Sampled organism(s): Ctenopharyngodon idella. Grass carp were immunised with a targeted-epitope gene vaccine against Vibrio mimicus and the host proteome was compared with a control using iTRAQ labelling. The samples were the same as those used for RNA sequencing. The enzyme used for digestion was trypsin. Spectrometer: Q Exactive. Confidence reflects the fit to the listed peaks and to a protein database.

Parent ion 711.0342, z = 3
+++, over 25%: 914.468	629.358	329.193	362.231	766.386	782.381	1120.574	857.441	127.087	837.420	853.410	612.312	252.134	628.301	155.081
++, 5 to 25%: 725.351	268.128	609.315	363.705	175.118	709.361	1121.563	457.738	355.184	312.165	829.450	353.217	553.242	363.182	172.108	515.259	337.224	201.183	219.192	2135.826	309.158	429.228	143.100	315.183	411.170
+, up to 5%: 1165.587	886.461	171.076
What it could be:
1. [iTRAQ8plex]-GPP[Oxidation]GPMGPPGLAGPP[Oxidation]GEPGR: 0.55
2. [iTRAQ8plex]-GPP[Oxidation]GPMGPP[Oxidation]GLAGPPGEPGR: 0.15
Peak assignments, taking the likeliest candidate:
int(GP-CO) 127.09
int(GP) 155.08
int(P[Oxidation]G) 171.08
y1+ 175.12
int(GPP) 252.13
int(PP[Oxidation]G) 268.13
y3-NH3+ 312.17
y3+ 329.19
b1+ 362.23
y7++ 363.18
y5+ 515.26
int(PP[Oxidation]GPMG) 553.24
y13++ 609.32
y6+ 628.30
b4+ 629.36
y7+ 725.35
y8+ 782.38
a6+ 829.45
y9+ 853.41
b6+ 857.44
b7+ 914.47
y12+ 1120.57
b10+ 1165.59